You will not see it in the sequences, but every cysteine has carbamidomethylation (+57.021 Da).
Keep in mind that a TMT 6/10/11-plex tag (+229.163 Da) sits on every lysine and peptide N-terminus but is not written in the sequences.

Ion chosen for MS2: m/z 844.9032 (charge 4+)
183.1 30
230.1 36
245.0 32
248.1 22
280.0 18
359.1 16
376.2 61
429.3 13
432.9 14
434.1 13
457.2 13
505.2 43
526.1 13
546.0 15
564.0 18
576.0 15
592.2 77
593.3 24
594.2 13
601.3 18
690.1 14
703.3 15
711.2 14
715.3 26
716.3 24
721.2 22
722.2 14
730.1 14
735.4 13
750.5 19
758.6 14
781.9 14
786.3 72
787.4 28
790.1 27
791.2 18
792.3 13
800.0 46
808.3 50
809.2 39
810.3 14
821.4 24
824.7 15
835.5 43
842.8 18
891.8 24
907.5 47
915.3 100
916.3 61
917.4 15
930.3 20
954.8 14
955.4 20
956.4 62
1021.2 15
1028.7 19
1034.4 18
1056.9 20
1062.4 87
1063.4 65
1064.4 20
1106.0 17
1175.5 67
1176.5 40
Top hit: ELENAEFIPM(ox)PDS(ph)PSPLSAAFSESEK
Estimated confidence: 0.50
Other candidates: ELENAEFIPM(ox)PDSPS(ph)PLSAAFSESEK (0.40); ELENAEFIPM(ox)PDSPSPLS(ph)AAFSESEK (0.10)
What each peak is for the first candidate:
183.1 30 n/a
230.1 36 n/a
245.0 32 n/a
248.1 22 n/a
280.0 18 n/a
359.1 16 b1
376.2 61 y1
429.3 13 n/a
432.9 14 n/a
434.1 13 n/a
457.2 13 n/a
505.2 43 y2
526.1 13 n/a
546.0 15 n/a
564.0 18 n/a
576.0 15 n/a
592.2 77 y3
593.3 24 y3 M+1
594.2 13 n/a
601.3 18 b3
690.1 14 n/a
703.3 15 y4-H2O
711.2 14 n/a
715.3 26 b4
716.3 24 n/a
721.2 22 y4
722.2 14 n/a
730.1 14 n/a
735.4 13 n/a
750.5 19 n/a
758.6 14 n/a
781.9 14 n/a
786.3 72 b5
787.4 28 b5 M+1
790.1 27 y13++
791.2 18 n/a
792.3 13 n/a
800.0 46 n/a
808.3 50 y5
809.2 39 n/a
810.3 14 n/a
821.4 24 n/a
824.7 15 n/a
835.5 43 n/a
842.8 18 n/a
891.8 24 n/a
907.5 47 n/a
915.3 100 b6
916.3 61 b6 M+1
917.4 15 n/a
930.3 20 n/a
954.8 14 n/a
955.4 20 y6
956.4 62 n/a
1021.2 15 n/a
1028.7 19 n/a
1034.4 18 a7
1056.9 20 n/a
1062.4 87 b7
1063.4 65 b7 M+1
1064.4 20 n/a
1106.0 17 n/a
1175.5 67 b8
1176.5 40 b8 M+1

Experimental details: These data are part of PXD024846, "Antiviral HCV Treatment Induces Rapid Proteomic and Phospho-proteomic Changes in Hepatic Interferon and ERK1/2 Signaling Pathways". This sample is of Homo sapiens origin. Sample conditions: material: liver biopsy; clinical group: chronic hepatitis C virus infection; treatment: before and after direct-acting antiviral therapy mixed in TMT plex. What were the spectra measured on? Orbitrap Fusion. Low-resolution MS/MS; allow 0.5 m/z on fragment masses.